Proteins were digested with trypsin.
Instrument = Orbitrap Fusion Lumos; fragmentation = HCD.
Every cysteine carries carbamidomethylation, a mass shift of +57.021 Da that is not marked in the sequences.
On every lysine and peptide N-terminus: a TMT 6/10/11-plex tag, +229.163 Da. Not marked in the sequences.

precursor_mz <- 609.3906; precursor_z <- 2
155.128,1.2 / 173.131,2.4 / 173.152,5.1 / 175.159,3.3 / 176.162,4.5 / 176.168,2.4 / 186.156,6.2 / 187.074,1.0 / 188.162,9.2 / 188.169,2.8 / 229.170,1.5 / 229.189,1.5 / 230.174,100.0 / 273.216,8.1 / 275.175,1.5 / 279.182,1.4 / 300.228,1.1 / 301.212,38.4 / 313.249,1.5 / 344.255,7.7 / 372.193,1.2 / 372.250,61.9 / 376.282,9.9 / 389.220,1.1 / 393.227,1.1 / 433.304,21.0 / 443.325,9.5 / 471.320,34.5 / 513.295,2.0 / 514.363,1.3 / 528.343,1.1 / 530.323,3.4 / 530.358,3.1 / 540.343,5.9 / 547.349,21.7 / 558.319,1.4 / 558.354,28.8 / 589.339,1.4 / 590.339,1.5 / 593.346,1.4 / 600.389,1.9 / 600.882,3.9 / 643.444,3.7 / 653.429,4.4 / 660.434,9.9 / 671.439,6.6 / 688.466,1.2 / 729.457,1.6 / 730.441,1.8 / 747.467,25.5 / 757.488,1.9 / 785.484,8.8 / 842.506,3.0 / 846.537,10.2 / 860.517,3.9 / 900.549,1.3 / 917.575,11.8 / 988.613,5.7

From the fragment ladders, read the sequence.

Since the precursor at m/z 609.3906 has charge 2+, its neutral mass is 1216.767 Da.

y series, read from the C-terminus, starting from water plus a proton (19.018):
y1 376.282: +357.264 = K(+229.16)
y2 433.304: +57.022 = G
y3 547.349: +114.045 = N
y4 660.434: +113.085 = L/I
y5 747.467: +87.033 = S
y6 846.537: +99.070 = V
y7 917.575: +71.038 = A
Step from the last y ion to MH+: 300.20 = A with the terminal +229.16

b ladder (N-terminus first), start = proton (1.007):
b1 301.212: +300.205 = A with the terminal +229.16
b2 372.250: +71.038 = A
b3 471.320: +99.070 = V
b4 558.354: +87.034 = S
b5 671.439: +113.085 = L/I
b6 785.484: +114.045 = N
b7 842.506: +57.022 = G
Final b -> MH+ less water: 357.26 = K(+229.16)

The sequence assigned to this spectrum is AAVSLNGK, and its computed mass is 1216.755 Da. The steps do not tell L from I, so the letters chosen there are not shown by the ladders.

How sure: 0.99
Assignments: 376.282 is y1, 433.304 is y2, 547.349 is y3, 660.434 is y4, 747.467 is y5, 846.537 is y6, 917.575 is y7, 301.212 is b1, 372.250 is b2, 471.320 is b3, 558.354 is b4, 671.439 is b5, 785.484 is b6, 842.506 is b7, 530.323 is y3-NH3, 729.457 is y5-H2O, 730.441 is y5-NH3, 900.549 is y7-NH3, 540.343 is b4-H2O, 653.429 is b5-H2O, 273.216 is a1, 344.255 is a2, 443.325 is a3, 530.358 is a4, 643.444 is a5, 757.488 is a6, 600.389 is parent-H2O^2, 600.882 is parent-NH3^2, 372.193 is internal SLNG, 230.174 is intact tag